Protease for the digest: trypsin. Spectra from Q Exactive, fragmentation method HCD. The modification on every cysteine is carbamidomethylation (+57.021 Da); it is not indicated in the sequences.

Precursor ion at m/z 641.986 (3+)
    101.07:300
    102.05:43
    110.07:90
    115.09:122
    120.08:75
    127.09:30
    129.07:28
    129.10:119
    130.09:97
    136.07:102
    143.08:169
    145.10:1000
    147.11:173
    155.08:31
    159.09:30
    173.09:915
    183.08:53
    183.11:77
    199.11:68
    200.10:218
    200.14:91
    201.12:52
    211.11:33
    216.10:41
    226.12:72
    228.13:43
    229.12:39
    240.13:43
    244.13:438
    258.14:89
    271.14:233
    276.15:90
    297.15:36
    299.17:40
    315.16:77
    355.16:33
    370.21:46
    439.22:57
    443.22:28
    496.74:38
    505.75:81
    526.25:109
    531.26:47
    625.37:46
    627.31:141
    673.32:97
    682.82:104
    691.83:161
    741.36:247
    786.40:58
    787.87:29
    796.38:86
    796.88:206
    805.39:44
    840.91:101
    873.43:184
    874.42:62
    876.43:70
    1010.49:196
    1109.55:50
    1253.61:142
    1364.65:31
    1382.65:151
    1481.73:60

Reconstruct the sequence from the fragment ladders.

Precursor m/z 641.986, charge 3+, neutral mass 1922.936 Da.

Reading from the C-terminal end, the y series starts at water plus a proton (19.018):
y1 147.11: +128.09 = K
y2 276.15: +129.04 = E
y3 439.22: +163.07 = Y
y4 526.25: +87.03 = S
y5 673.32: +147.07 = F
y6 786.40: +113.08 = L/I
y7 873.43: +87.03 = S
y8 1010.49: +137.06 = H
y9 1109.55: +99.06 = V
y11 1253.61: +144.06 = possibly G + S
y12 1382.65: +129.04 = E
y13 1481.73: +99.08 = V
From the final y ion to the full peptide (MH+): 442.21 = an unassigned stretch

The b series is read from the N-terminus and starts from a proton (1.007):
b2 173.09: +172.08 = possibly A + T
b3 244.13: +71.04 = A
b4 315.16: +71.03 = A
b5 443.22: +128.06 = Q

Combined: [172.08]AAQVE[144.06]VHSLFSYEK. These steps give only the mass of each gap. Any L could be I.

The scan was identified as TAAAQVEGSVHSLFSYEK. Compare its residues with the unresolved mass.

TA accounts for the 172.08 gap (calc. 172.085).
GS accounts for the 144.06 gap (calc. 144.053).
The whole peptide comes to 1922.937 Da, against 1922.936 measured.

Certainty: 0.99
Ions assigned: 101.07 (Imm-Q) | 102.05 (Imm-E) | 110.07 (Imm-H) | 115.09 (int(AA-CO)) | 120.08 (Imm-F) | 129.10 (y1-H2O) | 130.09 (y1-NH3) | 136.07 (Imm-Y) | 143.08 (int(AA)) | 145.10 (a2) | 147.11 (y1) | 155.08 (b2-H2O) | 173.09 (b2) | 183.11 (int(SL-H2O)) | 200.10 (int(AQ)) | 200.14 (int(QV-CO)) | 201.12 (int(SL)) | 211.11 (y3-H2O²⁺) | 226.12 (b3-H2O) | 228.13 (int(QV)) | 229.12 (int(VE)) | 244.13 (b3) | 258.14 (y2-H2O) | 271.14 (int(AAQ)) | 276.15 (y2) | 297.15 (b4-H2O) | 299.17 (int(AQV)) | 315.16 (b4) | 370.21 (int(AAQV)) | 439.22 (y3) | 443.22 (b5) | 496.74 (y8-H2O²⁺) | 505.75 (y8²⁺) | 526.25 (y4) | 627.31 (y11²⁺) | 673.32 (y5) | 682.82 (y12-H2O²⁺) | 691.83 (y12²⁺) | 741.36 (y13²⁺) | 786.40 (y6) | 796.38 (y14-H2O²⁺) | 796.88 (y14-NH3²⁺) | 805.39 (y14²⁺) | 840.91 (y15²⁺) | 873.43 (y7) | 876.43 (y16²⁺) | 1010.49 (y8) | 1109.55 (y9) | 1253.61 (y11) | 1364.65 (y12-H2O) | 1382.65 (y12) | 1481.73 (y13)